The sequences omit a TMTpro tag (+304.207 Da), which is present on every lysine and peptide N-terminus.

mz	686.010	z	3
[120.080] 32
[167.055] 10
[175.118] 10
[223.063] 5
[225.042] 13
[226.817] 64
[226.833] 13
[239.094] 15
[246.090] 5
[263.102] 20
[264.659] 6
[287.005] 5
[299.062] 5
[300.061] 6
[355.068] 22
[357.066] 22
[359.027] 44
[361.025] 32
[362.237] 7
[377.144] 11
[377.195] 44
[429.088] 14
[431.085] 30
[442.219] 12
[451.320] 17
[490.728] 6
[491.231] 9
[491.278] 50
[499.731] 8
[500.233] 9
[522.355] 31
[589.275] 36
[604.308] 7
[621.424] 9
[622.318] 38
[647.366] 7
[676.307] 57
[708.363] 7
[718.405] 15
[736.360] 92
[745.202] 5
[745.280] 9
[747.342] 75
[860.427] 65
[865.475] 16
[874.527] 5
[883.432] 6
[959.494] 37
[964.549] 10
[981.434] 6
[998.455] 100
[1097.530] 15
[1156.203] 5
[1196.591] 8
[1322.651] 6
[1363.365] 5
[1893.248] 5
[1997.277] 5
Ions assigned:
120.080 imm(F)
175.118 y1
246.090 int. MN
263.102 int. FD
362.237 b1
377.144 int. NFD
377.195 y3
491.278 b2
589.275 y5
604.308 b3-H2O
622.318 b3
676.307 y6
708.363 a4
736.360 b4
747.342 y7
860.427 y8
883.432 b5
959.494 y9
981.434 b6-NH3
998.455 b6
1097.530 b7
1196.591 b8
Proposed peptides:
1. GEMNFDVVIASPDAMR - secure
Explained intensity: 59%
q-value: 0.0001
Neutral mass: 2055.008 Da
Residues whose order the peaks leave open: P12-D13, A14-M15

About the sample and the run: The protease here was trypsin. The mass spectrometer was Orbitrap Fusion Lumos.